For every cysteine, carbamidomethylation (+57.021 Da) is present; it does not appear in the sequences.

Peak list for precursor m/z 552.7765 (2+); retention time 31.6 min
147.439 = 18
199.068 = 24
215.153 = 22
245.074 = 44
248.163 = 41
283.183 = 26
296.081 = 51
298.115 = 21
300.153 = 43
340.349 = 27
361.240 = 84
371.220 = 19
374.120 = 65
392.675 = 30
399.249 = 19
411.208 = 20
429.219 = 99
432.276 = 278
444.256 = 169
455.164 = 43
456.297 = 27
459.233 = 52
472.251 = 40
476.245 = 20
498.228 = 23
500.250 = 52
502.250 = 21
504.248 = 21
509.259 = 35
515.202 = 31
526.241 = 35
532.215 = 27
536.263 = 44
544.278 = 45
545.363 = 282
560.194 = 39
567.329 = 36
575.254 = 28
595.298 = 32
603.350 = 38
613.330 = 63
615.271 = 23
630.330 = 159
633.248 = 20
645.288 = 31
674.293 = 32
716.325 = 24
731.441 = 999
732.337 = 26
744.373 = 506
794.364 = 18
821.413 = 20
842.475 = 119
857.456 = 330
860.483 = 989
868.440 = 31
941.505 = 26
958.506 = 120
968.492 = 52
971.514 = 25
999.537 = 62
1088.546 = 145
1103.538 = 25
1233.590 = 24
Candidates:
#1 DEEWLAITK | secure
Modifications: none
Explained intensity: 52%
Protein: Cytochrome P450 monooxygenase (PDIGIT_LOCUS14606, A0A9W4UT87)
Taxon: Periconia digitata
Fragment ions:
y(2) +TK 248.163
y(3) +I 361.240
y(4) +A 432.276
y(5) +L 545.363
y(6) +W 731.441
y(7) +E 860.483
b(2) +DE 245.074
b(3) +E 374.120
b(4) +W 560.194
y(7)-H2O 842.475
y(8)-H2O 971.514
prec-NH3++ 544.278
internal EWLA 500.250

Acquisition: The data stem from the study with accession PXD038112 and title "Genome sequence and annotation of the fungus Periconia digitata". The material is from Periconia digitata. The sample: strain: Y3 (CNCM I-4278); material: mycelium. Peptides were produced with trypsin as the protease. The mass spectrometer used for acquisition was timsTOF Pro.